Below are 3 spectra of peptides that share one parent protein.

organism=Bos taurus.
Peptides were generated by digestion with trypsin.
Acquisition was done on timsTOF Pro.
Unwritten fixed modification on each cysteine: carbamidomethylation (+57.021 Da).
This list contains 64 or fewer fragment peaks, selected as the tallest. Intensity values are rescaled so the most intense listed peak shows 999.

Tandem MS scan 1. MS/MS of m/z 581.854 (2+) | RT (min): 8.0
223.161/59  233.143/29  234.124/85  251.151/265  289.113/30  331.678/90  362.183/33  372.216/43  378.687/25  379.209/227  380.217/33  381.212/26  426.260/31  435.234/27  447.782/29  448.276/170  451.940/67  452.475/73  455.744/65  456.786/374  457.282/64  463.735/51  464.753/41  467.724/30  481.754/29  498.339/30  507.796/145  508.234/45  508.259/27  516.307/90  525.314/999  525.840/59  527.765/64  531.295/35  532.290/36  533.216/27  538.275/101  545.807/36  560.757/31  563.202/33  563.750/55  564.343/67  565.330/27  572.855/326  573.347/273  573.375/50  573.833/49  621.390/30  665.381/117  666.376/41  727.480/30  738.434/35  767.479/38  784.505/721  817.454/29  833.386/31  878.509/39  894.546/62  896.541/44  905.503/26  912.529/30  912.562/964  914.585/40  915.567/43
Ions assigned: 233.143 -> b(2)-H2O, 251.151 -> b(2), 362.183 -> b(3)-NH3, 379.209 -> b(3), 447.782 -> y(8)-H2O++, 448.276 -> y(8)-NH3++, 456.786 -> y(8)++, 498.339 -> y(4), 516.307 -> y(9)-H2O++, 525.314 -> y(9)++, 572.855 -> precursor-H2O++, 573.347 -> precursor-NH3++, 665.381 -> b(6), 727.480 -> y(6), 767.479 -> y(7)-NH3, 784.505 -> y(7), 894.546 -> y(8)-H2O, 912.562 -> y(8)
Best hit: IHQGTKPILR
Posterior probability: 99%

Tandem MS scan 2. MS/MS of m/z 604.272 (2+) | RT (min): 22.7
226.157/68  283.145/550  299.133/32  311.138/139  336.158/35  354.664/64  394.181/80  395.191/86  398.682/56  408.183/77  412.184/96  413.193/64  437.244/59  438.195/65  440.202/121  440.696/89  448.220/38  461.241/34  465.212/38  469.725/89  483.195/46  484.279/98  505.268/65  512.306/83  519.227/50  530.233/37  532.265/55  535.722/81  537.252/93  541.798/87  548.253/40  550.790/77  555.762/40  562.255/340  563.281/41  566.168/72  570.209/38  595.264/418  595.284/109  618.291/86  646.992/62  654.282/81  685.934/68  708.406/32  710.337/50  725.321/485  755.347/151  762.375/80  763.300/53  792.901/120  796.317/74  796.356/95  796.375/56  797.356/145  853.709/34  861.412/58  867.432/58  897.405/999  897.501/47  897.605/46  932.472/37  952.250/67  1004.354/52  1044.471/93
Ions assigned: 283.145 -> a(2), 311.138 -> b(2), 398.682 -> y(7)++, 412.184 -> b(3), 440.202 -> y(8)-H2O++, 440.696 -> y(8)-NH3++, 465.212 -> b(4)-H2O, 562.255 -> y(5), 595.264 -> precursor-H2O++, 725.321 -> y(6), 796.356 -> y(7), 897.405 -> y(8), 1044.471 -> y(9)
Best hit: YFTAYDTNGR
Posterior probability: 99%

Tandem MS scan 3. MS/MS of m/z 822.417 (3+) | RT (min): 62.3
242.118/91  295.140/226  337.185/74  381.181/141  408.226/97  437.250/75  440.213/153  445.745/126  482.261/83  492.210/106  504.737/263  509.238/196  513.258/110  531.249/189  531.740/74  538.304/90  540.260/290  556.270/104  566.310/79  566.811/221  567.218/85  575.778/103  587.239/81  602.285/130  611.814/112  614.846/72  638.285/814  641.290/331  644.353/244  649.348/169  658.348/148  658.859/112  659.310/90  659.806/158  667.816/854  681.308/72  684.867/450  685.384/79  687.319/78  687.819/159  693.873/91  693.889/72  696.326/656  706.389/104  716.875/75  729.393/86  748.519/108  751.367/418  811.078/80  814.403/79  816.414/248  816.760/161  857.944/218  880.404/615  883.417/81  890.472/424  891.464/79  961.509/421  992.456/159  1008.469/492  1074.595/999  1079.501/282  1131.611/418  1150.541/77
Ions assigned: 381.181 -> y(3), 440.213 -> b(5), 445.745 -> b(9)++, 492.210 -> y(4)-NH3, 504.737 -> y(8)++, 509.238 -> y(4), 531.249 -> y(9)-H2O++, 531.740 -> y(9)-NH3++, 540.260 -> y(9)++, 566.310 -> b(12)++, 575.778 -> y(10)++, 614.846 -> b(13)++, 638.285 -> y(5), 649.348 -> b(14)-H2O++, 658.348 -> b(14)++, 659.310 -> y(12)-NH3++, 667.816 -> y(12)++, 684.867 -> b(15)-H2O++, 687.319 -> y(13)-H2O++, 687.819 -> y(13)-NH3++, 693.873 -> b(15)++, 696.326 -> y(13)++, 729.393 -> b(16)++, 751.367 -> y(6), 816.414 -> precursor-H2O+++, 857.944 -> b(18)++, 880.404 -> y(7), 890.472 -> b(9), 961.509 -> b(10), 1008.469 -> y(8), 1074.595 -> b(11), 1079.501 -> y(9), 1131.611 -> b(12), 1150.541 -> y(10)
Best hit: [-17.0265]-QSGAIIHTVALGPSAAQELEQM[+15.9949]SK
Posterior probability: 99%

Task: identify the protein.
Calcium-activated chloride channel regulator 1 (CLCA1, F1MGZ5).

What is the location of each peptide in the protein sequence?
QSGAIIHTVALGPSAAQELEQMSK (427-450), IHQGTKPILR (614-623), YFTAYDTNGR (661-670).

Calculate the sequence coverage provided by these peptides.
Coverage by residue: 44 of 909 (5%).